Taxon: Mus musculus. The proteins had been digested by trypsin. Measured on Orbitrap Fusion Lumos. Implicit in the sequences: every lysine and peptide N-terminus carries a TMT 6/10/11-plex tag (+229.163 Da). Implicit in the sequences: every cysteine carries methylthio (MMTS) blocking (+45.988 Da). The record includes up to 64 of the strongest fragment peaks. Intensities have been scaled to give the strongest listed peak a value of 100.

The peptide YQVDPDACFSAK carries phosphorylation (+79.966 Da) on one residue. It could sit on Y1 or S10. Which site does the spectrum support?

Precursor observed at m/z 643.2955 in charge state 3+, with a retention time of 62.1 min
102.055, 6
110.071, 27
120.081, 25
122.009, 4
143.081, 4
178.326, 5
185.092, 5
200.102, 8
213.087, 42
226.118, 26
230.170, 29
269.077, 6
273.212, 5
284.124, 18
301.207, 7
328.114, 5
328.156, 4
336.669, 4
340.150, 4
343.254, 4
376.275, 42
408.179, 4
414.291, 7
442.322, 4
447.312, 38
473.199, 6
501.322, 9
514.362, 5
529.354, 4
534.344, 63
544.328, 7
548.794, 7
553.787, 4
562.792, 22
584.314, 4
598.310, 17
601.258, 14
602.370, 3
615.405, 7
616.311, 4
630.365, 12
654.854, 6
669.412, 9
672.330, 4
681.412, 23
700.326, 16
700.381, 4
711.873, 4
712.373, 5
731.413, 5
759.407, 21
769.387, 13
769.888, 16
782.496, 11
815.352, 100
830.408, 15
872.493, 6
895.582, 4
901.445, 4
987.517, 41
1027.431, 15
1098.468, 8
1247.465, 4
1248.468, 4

Ion evidence (y3 at 534.344, y4 at 681.412 and b4 at 815.352) fits Y1, not S10. The site is Y1, that is, Y[Phospho]QVDPDACFSAK.

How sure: very high, 99%
Interpreted peaks: 376.275 y1 +K, 447.312 y2 +A, 534.344 y3 +S, 681.412 y4 +F, 830.408 y5 +C, 901.445 y6 +A, 473.199 b1 +Y[Phospho], 601.258 b2 +Q, 700.326 b3 +V, 815.352 b4 +D, 1027.431 b6 +PD, 1098.468 b7 +A, 1247.465 b8 +C, 672.330 a3, 185.092 int. DP-CO, 213.087 int. DP, 284.124 int. PDA, 328.114 int. DPD, 120.081 immonium F, 230.170 tag ion, 1248.468 b8 13C